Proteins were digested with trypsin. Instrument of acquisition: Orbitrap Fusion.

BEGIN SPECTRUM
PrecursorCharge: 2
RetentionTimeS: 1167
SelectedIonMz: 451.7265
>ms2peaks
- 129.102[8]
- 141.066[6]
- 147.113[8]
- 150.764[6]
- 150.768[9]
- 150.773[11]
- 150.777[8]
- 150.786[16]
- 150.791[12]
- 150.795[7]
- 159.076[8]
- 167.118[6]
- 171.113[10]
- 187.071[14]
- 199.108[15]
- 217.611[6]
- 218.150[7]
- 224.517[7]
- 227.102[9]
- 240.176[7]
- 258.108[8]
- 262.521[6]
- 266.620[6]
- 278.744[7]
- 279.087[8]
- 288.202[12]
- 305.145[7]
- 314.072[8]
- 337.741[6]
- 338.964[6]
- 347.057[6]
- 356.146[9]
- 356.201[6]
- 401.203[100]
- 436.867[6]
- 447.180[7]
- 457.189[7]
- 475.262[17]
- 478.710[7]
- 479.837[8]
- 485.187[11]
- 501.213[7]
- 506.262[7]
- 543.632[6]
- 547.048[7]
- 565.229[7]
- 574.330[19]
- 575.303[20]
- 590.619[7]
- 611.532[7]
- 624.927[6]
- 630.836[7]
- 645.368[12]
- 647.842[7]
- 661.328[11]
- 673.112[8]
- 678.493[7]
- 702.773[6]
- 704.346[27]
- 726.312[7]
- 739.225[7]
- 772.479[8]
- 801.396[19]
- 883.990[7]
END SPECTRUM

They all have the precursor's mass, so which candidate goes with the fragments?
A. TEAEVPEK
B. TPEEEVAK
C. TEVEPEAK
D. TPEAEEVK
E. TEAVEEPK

Option B: TPEEEVAK.

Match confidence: very high
Annotated peaks: 129.102 = y1-H2O; 147.113 = y1; 171.113 = a2; 199.108 = b2; 218.150 = y2; 356.146 = internal PEE; 401.203 = y7^2; 457.189 = b4; 485.187 = internal PEEE; 575.303 = y5; 704.346 = y6; 801.396 = y7